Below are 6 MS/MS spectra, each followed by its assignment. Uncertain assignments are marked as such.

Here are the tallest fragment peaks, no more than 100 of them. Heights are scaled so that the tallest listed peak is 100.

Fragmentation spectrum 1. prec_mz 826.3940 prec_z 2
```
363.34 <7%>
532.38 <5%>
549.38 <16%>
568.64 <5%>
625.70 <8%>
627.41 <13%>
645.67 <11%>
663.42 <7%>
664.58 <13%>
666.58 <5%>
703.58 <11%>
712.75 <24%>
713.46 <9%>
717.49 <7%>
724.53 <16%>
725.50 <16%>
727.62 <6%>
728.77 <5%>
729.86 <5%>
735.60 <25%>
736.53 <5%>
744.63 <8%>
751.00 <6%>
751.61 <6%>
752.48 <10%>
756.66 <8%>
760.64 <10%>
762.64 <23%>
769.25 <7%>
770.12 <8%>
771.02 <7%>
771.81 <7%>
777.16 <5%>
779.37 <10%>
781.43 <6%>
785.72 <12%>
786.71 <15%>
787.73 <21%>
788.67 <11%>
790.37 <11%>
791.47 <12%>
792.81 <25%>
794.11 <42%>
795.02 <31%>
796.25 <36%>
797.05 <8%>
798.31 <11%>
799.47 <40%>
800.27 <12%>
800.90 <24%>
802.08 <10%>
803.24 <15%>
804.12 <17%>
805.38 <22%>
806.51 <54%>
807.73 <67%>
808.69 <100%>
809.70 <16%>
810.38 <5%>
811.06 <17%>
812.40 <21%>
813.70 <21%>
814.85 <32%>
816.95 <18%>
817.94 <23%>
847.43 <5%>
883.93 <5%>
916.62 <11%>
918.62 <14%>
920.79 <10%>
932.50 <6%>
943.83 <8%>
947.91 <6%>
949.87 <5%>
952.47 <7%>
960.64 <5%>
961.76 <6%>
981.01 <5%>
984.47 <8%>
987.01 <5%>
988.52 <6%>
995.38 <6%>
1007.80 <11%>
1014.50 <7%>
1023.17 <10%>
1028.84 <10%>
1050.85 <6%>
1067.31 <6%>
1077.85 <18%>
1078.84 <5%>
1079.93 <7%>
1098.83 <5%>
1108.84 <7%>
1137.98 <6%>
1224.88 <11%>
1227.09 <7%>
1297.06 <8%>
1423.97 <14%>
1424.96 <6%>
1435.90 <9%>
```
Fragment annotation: 664.58 [y6], 735.60 [y7 +A], 806.51 [y8 +A], 1077.85 [y11 +ASI], 1224.88 [y12 +M(+15.99)], 1423.97 [y14 +QA], 712.75 [y14++], 645.67 [b6], 916.62 [b9 +SIA], 717.49 [y7-H2O], 627.41 [b6-H2O], 816.95 [prec-H2O++], 736.53 [y7 isotope], 1078.84 [y11 isotope], 1424.96 [y14 isotope]
ID: VQQAM(+15.99)ASIAATSDADR at M+1 (35%)

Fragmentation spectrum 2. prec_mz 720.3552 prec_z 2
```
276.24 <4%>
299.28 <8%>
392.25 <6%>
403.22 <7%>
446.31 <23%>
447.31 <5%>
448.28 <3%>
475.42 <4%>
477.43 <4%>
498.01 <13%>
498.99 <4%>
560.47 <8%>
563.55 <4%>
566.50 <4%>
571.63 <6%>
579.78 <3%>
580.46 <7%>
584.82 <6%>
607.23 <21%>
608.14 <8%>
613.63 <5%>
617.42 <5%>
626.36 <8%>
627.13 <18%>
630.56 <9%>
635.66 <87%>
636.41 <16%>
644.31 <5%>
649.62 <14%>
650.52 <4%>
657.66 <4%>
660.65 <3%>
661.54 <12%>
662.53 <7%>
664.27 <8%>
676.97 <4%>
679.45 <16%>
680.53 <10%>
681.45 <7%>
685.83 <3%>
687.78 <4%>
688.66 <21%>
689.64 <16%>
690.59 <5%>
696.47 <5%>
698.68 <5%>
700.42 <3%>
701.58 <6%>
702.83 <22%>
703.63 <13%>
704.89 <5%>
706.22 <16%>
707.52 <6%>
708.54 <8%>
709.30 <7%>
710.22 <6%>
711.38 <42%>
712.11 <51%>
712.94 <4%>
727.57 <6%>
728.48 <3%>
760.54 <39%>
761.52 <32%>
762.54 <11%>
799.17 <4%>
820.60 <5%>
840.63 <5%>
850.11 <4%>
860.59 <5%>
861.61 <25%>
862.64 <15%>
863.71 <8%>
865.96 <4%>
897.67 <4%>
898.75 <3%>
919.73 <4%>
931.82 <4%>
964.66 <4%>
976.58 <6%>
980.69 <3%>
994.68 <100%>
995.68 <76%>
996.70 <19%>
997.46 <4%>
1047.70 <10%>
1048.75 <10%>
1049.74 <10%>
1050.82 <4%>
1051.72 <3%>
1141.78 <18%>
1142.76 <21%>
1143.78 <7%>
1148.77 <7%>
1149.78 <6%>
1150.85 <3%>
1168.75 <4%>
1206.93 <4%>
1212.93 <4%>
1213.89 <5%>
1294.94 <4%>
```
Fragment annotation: 580.46 [y5], 727.57 [y6 +F], 840.63 [y7 +L], 897.67 [y8 +G], 994.68 [y9 +P], 498.01 [y9++], 1141.78 [y10 +M(+15.99)], 635.66 [y11++ +Q], 299.28 [b3 +AVQ], 446.31 [b4 +M(+15.99)], 860.59 [b8], 976.58 [y9-H2O], 696.47 [b7-NH3], 711.38 [prec-H2O++], 447.31 [b4 isotope], 728.48 [y6 isotope], 995.68 [y9 isotope]
ID: AVQM(+15.99)PGLFW(+31.99)GASK (85%)
Elemental formula: C65H98N16O19S; Monoisotopic mass: 1438.6915 Da; Precursor mass error: +3.0 ppm; Share of listed intensity explained: 36%; Cleavages seen: 7 of 12

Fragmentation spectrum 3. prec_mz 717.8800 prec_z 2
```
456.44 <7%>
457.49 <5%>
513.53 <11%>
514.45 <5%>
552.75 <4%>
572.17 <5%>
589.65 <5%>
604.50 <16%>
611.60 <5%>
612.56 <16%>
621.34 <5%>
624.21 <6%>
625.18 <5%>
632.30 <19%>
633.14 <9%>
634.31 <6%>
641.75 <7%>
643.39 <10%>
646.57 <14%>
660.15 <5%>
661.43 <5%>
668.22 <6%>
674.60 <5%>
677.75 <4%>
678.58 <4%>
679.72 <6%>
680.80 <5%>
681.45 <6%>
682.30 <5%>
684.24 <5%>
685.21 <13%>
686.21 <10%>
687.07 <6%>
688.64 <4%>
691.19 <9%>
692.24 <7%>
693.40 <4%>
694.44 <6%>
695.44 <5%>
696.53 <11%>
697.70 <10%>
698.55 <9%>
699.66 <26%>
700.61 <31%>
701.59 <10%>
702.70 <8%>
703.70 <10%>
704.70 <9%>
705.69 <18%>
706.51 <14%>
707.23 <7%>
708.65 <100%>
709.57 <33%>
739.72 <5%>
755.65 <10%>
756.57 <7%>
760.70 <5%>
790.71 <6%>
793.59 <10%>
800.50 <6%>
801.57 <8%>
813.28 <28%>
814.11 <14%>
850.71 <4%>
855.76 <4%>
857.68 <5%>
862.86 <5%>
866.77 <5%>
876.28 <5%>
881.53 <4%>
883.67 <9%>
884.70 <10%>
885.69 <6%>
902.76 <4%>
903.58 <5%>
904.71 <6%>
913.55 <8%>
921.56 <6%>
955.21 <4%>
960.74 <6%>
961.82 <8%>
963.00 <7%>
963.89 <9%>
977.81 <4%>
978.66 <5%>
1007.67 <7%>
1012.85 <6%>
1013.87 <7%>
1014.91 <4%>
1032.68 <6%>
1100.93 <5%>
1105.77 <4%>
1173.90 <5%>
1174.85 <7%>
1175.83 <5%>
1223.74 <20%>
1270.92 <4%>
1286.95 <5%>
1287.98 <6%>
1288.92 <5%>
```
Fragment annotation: 456.44 [y4], 513.53 [y5 +G], 755.65 [y7 +NQ], 883.67 [y8 +Q], 514.45 [y5 isotope]
ID: GLSYEQNQGPVLK at M+2 (98%)
Elemental formula: C63H101N17O21; Monoisotopic mass: 1431.7358 Da; Share of listed intensity explained: 5%; Cleavages seen: 4 of 12

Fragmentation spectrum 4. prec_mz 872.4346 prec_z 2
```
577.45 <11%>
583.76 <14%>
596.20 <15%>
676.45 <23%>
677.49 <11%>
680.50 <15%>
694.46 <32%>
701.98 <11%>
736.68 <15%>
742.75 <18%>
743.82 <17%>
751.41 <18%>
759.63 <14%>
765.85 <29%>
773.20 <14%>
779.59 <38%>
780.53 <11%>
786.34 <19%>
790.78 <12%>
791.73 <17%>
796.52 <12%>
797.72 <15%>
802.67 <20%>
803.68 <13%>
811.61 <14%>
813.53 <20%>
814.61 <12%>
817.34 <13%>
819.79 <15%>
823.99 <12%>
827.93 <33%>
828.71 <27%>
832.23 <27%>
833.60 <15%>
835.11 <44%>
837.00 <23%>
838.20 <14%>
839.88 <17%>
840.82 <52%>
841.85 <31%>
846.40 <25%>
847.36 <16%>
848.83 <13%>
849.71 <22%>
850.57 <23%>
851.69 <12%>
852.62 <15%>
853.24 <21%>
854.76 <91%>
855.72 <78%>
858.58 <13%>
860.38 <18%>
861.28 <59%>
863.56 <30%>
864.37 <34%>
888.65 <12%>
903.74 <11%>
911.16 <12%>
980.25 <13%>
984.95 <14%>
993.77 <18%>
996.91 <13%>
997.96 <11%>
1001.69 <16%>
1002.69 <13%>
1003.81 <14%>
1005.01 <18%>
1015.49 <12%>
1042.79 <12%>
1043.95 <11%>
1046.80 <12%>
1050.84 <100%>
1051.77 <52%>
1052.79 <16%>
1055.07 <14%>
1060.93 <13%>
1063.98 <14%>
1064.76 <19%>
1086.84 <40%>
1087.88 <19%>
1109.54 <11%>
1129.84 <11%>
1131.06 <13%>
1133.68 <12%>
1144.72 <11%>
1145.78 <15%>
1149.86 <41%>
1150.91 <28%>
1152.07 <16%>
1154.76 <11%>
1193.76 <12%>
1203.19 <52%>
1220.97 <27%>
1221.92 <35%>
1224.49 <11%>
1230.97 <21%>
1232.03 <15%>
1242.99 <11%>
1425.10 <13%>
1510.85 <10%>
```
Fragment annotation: 680.50 [y5], 779.59 [y6 +V], 993.77 [y8 +TL], 1050.84 [y9 +G], 1149.86 [y10 +V], 1220.97 [y11 +A], 1425.10 [y13 +GF], 694.46 [b7], 751.41 [b8 +G], 852.62 [b9 +T], 1064.76 [b11 +LV], 1193.76 [b12 +E], 1510.85 [b14 +W(+31.99)V], 577.45 [b6-H2O], 676.45 [b7-H2O], 1046.80 [b11-H2O], 863.56 [prec-H2O++], 677.49 [b7-H2O isotope], 780.53 [y6 isotope], 1051.77 [y9 isotope], 1150.91 [y10 isotope]
ID: M(+15.99)ATGFAVGTLVEW(+31.99)VSK (85%)
Elemental formula: C78H122N18O25S; Monoisotopic mass: 1742.8549 Da; Precursor mass error: -0.2 ppm; Share of listed intensity explained: 25%; Cleavages seen: 10 of 15

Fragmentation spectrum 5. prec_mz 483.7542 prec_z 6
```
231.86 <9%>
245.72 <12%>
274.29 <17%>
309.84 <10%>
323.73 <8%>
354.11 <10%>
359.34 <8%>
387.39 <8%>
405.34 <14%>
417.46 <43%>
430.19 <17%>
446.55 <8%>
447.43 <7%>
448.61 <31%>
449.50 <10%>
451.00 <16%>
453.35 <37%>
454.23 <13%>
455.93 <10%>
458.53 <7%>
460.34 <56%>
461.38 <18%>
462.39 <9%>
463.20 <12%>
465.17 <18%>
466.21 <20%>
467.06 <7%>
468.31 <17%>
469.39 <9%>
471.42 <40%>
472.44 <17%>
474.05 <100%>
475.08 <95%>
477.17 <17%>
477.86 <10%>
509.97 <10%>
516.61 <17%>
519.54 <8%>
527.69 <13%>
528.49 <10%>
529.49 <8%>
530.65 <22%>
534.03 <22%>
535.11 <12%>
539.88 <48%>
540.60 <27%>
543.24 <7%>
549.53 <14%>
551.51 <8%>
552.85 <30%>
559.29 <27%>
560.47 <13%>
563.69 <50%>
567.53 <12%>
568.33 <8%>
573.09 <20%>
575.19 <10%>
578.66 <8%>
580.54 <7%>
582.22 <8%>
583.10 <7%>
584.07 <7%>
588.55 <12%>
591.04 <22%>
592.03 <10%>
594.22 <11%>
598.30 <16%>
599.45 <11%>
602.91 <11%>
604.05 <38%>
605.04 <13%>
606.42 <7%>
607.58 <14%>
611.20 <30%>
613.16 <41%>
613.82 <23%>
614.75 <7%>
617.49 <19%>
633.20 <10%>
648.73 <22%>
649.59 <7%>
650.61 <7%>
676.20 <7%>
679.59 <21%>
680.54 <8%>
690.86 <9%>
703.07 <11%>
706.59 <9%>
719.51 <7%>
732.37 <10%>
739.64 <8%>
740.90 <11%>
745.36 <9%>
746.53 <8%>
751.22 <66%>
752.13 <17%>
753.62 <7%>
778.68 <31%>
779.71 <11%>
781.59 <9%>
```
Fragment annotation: 471.42 [y4], 417.46 [y7++ +SFK], 474.05 [y8++ +I], 539.88 [y14+++], 613.16 [b18+++], 453.35 [y4-H2O], 454.23 [y4-H2O isotope], 472.44 [y4 isotope]
ID: HGTGHGVGSYLNVHEGPHLISFKPQAR at M+2 (98%)
Elemental formula: C129H195N41O36; Monoisotopic mass: 2894.4688 Da; Share of listed intensity explained: 19%; Cleavages seen: 5 of 26

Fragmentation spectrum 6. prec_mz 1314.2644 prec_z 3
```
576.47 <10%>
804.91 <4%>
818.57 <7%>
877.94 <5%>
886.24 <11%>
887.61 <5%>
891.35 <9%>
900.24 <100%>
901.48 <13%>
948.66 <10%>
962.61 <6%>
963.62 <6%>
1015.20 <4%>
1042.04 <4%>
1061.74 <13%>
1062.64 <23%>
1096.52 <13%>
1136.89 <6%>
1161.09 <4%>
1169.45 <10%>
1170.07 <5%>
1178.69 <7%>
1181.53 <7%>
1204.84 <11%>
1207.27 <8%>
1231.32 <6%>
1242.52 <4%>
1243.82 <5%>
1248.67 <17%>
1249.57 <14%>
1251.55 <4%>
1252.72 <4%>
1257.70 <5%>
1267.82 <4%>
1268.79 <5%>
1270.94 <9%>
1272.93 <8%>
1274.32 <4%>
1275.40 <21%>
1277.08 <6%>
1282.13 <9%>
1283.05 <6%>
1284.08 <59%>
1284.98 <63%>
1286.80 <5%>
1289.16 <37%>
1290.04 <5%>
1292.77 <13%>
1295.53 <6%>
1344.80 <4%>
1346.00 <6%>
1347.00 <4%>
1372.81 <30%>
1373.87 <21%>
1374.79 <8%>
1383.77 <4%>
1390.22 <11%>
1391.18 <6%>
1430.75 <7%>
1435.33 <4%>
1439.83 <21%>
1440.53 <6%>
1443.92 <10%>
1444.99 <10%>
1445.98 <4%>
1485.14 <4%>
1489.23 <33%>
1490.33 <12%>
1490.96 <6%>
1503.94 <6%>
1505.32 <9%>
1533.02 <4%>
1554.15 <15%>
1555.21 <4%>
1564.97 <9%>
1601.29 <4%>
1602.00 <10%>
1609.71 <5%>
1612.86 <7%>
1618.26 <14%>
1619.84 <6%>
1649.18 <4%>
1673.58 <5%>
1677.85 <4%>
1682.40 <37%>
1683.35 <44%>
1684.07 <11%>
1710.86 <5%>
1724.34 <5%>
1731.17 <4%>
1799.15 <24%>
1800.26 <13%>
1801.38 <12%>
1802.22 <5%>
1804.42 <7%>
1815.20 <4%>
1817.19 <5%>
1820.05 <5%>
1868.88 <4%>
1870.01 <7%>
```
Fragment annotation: 576.47 [y5], 962.61 [y8 +EEQ], 1061.74 [y9 +V], 1372.81 [y12 +PDV], 1443.92 [y13 +A], 1602.00 [y15 +AS], 1817.19 [y17 +SQ], 1612.86 [y28++], 1344.80 [b12], 1248.67 [b22++], 1284.08 [b23++ +A], 1390.22 [b25++ +PD], 1489.23 [b27++ +VV], 1554.15 [b28++ +E], 1618.26 [b29++ +E], 1682.40 [b30++ +Q], 1731.17 [b31++ +P], 1257.70 [y11-H2O], 1373.87 [y12 isotope], 1444.99 [y13 isotope]
ID: KISGDDVSELHYQ(+0.98)YYPPESQASAPDVVEEQPM(+15.99)QQG at M+2 (35%); or KISGDDVSELHYQYYPPESQ(+0.98)ASAPDVVEEQPM(+15.99)QQG at M+2 (20%)

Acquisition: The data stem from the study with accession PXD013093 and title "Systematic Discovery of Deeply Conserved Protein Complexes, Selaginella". The sample was prepared from Selaginella moellendorffii. Enzyme: trypsin. Instrument = Orbitrap Fusion Lumos. Fragment masses are of low resolution, good to about 0.5 m/z.